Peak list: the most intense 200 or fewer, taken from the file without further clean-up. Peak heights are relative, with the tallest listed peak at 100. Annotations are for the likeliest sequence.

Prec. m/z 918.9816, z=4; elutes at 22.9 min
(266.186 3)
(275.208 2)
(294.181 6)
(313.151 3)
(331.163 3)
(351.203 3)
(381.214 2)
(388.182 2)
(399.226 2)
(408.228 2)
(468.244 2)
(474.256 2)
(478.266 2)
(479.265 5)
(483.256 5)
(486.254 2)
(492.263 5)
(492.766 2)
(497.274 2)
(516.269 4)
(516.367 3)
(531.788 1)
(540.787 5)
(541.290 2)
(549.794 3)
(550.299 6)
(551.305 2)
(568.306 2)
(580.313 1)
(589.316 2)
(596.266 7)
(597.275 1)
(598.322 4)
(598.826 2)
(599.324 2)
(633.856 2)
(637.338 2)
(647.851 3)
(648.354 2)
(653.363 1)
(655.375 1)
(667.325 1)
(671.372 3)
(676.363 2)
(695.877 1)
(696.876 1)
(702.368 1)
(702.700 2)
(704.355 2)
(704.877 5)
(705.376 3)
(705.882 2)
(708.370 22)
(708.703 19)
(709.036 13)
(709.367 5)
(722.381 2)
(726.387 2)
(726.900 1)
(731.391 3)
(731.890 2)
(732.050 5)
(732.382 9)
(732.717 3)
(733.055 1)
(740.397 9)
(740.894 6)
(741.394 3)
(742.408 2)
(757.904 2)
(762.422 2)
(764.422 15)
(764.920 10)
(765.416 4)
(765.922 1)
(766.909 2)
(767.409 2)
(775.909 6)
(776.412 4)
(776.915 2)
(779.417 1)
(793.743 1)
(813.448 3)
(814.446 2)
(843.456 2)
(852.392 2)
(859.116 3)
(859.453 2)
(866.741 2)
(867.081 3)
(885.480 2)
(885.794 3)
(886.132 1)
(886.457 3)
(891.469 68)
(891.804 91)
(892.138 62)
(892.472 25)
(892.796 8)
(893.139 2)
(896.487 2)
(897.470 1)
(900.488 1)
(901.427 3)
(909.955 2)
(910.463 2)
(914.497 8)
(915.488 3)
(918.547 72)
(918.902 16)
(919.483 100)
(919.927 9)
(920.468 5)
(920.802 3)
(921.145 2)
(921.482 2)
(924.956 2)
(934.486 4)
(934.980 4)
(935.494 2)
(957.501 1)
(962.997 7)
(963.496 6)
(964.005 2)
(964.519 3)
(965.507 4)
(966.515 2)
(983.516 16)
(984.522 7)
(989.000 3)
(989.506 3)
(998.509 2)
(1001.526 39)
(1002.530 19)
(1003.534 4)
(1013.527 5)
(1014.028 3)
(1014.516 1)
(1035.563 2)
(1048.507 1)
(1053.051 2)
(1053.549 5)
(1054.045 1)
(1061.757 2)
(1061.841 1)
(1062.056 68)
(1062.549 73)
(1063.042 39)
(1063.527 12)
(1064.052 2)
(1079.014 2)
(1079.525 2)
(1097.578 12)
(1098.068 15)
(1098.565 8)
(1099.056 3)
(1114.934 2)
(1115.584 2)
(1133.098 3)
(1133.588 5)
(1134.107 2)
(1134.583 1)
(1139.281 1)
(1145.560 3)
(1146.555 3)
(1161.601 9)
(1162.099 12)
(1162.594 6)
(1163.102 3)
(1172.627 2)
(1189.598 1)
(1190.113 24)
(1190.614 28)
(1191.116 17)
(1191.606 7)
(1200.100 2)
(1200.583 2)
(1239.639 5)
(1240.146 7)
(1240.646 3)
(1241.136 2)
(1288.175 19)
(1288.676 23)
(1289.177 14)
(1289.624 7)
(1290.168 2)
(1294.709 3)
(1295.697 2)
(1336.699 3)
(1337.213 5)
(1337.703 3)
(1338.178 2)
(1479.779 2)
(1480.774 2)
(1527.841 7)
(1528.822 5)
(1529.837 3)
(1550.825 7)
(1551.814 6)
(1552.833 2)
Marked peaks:
- 275.208: y2
- 294.181: int. PPV
- 313.151: b4-H2O
- 331.163: b4
- 351.203: int. PPVG
- 381.214: int. SPPV
- 388.182: b5
- 399.226: int. PSLT
- 408.228: int. PPVGG
- 479.265: int. PPVGGA
- 486.254: int. PSLTS
- 492.263: b11-H2O++
- 492.766: b11-H2O++ isotope
- 540.787: b12-H2O++
- 541.290: b12-H2O++ isotope
- 549.794: b12++
- 589.316: b13-H2O++
- 596.266: int. PTGPQD
- 598.322: b13++
- 598.826: b13++ isotope
- 599.324: b13++ 2nd isotope
- 647.851: b14++
- 648.354: b14++ isotope
- 671.372: y11-H2O++
- 676.363: b15++
- 695.877: b16-H2O++
- 704.877: b16++
- 705.376: b16++ isotope
- 705.882: b16++ 2nd isotope
- 708.370: y19+++
- 708.703: y19+++ isotope
- 709.036: y19+++ 2nd isotope
- 709.367: y19+++ 3rd isotope
- 731.391: b17-H2O++
- 731.890: b17-H2O++ isotope
- 732.050: y20+++
- 732.382: y20+++ isotope
- 732.717: y20+++ 2nd isotope
- 733.055: y20+++ 3rd isotope
- 740.397: b17++
- 740.894: b17++ isotope
- 741.394: b17++ 2nd isotope
- 762.422: y6
- 764.422: y13++
- 764.920: y13++ isotope
- 765.416: y13++ 2nd isotope
- 765.922: y13++ 3rd isotope
- 766.909: b18-H2O++
- 767.409: b18-H2O++ isotope
- 775.909: b18++
- 776.412: b18++ isotope
- 776.915: b18++ 2nd isotope
- 793.743: y23+++
- 813.448: b9
- 814.446: b9 isotope
- 859.116: y25+++
- 859.453: y25+++ isotope
- 891.469: y26+++
- 891.804: y26+++ isotope
- 892.138: y26+++ 2nd isotope
- 892.472: y26+++ 3rd isotope
- 896.487: b10-H2O
- 897.470: b10-NH3
- 914.497: b10
- 934.486: y16++
- 934.980: y16++ isotope
- 962.997: y17++
- 963.496: y17++ isotope
- 964.005: y17++ 2nd isotope
- 983.516: b11-H2O
- 984.522: b11-H2O isotope
- 1001.526: b11
- 1002.530: b11 isotope
- 1003.534: b11 2nd isotope
- 1013.527: y18++
- 1014.028: y18++ isotope
- 1053.051: y19-H2O++
- 1053.549: y19-NH3++
- 1054.045: y19-NH3++ isotope
- 1062.056: y19++
- 1062.549: y19++ isotope
- 1063.042: y19++ 2nd isotope
- 1097.578: y20++
- 1114.934: y33+++
- 1115.584: y9-NH3
- 1133.098: y21++
- 1133.588: b35+++
- 1161.601: y22++
- 1162.099: y22++ isotope
- 1162.594: y22++ 2nd isotope
- 1163.102: y22++ 3rd isotope
- 1190.113: y23++
- 1190.614: y23++ isotope
- 1191.116: y23++ 2nd isotope
- 1239.639: y24++
- 1240.146: y24++ isotope
- 1240.646: y24++ 2nd isotope
- 1288.175: y25++
- 1288.676: y25++ isotope
- 1289.177: y25++ 2nd isotope
- 1294.709: b14
- 1336.699: y26++
- 1337.213: y26++ isotope
- 1337.703: y26++ 2nd isotope
- 1479.779: b17
- 1480.774: b17 isotope
- 1527.841: y13
- 1550.825: b18
Best hit: ASTAGKPSLTSPPVGGAAPTGPQDPAARQELMDQLKK
Match confidence: confident
Competing matches: none
PTMs: none; Precursor error: +0.9 ppm; Matched intensity: 70%; Bonds covered: 18 of 36; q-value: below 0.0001; Measured neutral mass: 3671.897 Da; Order not fixed by the main ion series: A1-A4, K6-L9, P22-D24, P25-L31, M32-L35

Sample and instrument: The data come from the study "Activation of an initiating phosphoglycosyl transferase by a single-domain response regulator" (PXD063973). Sample from Myxococcus xanthus DK 1622. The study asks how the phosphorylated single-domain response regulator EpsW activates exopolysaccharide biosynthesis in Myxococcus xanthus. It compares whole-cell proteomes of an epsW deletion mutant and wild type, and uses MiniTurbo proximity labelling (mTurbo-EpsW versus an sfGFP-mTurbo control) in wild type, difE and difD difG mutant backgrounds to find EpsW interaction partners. The sample: strain: DK1622 background; material: cells. The proteins had been digested by trypsin. Data were collected with HCD fragmentation on Orbitrap Exploris 480.